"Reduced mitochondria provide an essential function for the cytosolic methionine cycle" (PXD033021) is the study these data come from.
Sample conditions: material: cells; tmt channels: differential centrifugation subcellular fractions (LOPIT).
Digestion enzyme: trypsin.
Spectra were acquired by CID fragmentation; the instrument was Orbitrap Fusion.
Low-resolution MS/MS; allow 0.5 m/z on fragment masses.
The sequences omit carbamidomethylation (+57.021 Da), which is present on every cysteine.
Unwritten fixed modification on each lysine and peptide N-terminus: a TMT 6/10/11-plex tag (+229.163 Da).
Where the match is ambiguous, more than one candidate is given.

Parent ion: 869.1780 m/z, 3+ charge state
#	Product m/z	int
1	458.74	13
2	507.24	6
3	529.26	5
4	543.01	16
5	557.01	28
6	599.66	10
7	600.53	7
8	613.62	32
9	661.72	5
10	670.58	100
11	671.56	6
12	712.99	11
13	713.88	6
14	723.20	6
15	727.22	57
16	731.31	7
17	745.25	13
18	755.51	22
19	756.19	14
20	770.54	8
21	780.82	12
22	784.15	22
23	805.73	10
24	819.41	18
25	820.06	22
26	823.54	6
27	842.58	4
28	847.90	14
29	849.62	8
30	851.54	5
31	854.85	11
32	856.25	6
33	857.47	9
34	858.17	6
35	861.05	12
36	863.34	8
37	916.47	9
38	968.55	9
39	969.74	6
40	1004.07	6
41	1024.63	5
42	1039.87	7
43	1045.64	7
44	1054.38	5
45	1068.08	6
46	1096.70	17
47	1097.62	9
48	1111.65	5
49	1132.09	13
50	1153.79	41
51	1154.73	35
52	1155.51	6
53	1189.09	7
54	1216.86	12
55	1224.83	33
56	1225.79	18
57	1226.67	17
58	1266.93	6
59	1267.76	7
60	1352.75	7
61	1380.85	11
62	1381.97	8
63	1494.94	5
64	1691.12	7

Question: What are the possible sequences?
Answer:
1. NGASKPVINIGGATPAVTGGPIR	0.99

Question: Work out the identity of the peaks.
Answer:
770.54 y8
968.55 y10
1096.70 y12
1153.79 y13
1266.93 y14
1380.85 y15
1068.08 y20++
1132.09 y22++
916.47 b5
458.74 b5++
557.01 b7++
613.62 b8++
670.58 b9++
727.22 b10++
755.51 b11++
784.15 b12++
819.41 b13++
1054.38 b18++
849.62 y9-H2O
861.05 b14-H2O++
863.34 precursor-H2O+++
969.74 y10 isotope
1097.62 y12 isotope
1154.73 y13 isotope
1381.97 y15 isotope